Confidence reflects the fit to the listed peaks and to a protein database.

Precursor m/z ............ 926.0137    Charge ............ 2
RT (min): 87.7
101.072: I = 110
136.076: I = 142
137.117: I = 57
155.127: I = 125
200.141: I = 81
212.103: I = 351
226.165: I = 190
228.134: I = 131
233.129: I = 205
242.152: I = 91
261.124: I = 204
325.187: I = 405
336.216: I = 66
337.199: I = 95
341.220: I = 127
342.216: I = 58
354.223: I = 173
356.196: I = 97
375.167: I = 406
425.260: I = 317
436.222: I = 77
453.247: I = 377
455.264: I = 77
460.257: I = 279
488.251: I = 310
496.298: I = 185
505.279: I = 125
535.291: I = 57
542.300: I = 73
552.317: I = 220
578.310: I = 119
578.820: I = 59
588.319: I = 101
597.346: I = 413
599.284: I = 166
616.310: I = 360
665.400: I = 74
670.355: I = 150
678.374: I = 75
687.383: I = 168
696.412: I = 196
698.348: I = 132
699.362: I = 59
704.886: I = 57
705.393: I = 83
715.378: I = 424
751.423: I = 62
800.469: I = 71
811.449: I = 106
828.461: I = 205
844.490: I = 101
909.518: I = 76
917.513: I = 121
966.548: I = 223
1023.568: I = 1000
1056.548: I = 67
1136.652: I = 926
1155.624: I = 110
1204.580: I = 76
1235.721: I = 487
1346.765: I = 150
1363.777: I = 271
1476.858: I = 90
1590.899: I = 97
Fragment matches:
imm. Q	101.07
imm. Y	136.08
y1-H2O+	137.12
y1+	155.13
internal-NL-CO	200.14
internal-PN	212.10
y2+	226.17
internal-NL	228.13
a2+	233.13
internal-LQ	242.15
b2+	261.12
internal-PNL	325.19
y3-NH3+	337.20
internal-LQV	341.22
y3+	354.22
internal-NLQ	356.20
b3+	375.17
y4+	425.26
internal-PNLQ	453.25
y9++	455.26
a4+	460.26
b4+	488.25
y5+	496.30
internal-PNLQV	552.32
a5+	588.32
y6+	597.35
b5-NH3+	599.28
b5+	616.31
internal-PNLQVI	665.40
a6+	687.38
y7+	696.41
b6-NH3+	698.35
b6+	715.38
a7+	800.47
b7+	828.46
y17++	844.49
y9+	909.52
y10+	966.55
y11+	1023.57
b10+	1056.55
y12+	1136.65
b11+	1155.62
y13+	1235.72
y14-NH3+	1346.77
y14+	1363.78
y15+	1476.86
y16+	1590.90
Sequence: YPNLQVIGGNVVTAAQAK[Label:13C(6)15N(2)], very high
Modifications: a heavy SILAC label on K18; Precursor error: -0.7 ppm; Share of listed intensity explained: 88%; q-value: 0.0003; Protein match: Inosine-5'-monophosphate dehydrogenase 2 (IMPDH2, P12268); Protein positions: 294-311; Precursor neutral mass: 1850.013 Da; Stretches of unproven order: none

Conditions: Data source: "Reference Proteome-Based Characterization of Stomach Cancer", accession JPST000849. The analysed material came from Homo sapiens. Conditions of this sample: strain: SNU-1; material: cells; health: stomach cancer; fraction: fraction 7. Proteins were cut into peptides with trypsin. Spectra from Q Exactive, fragmentation method HCD.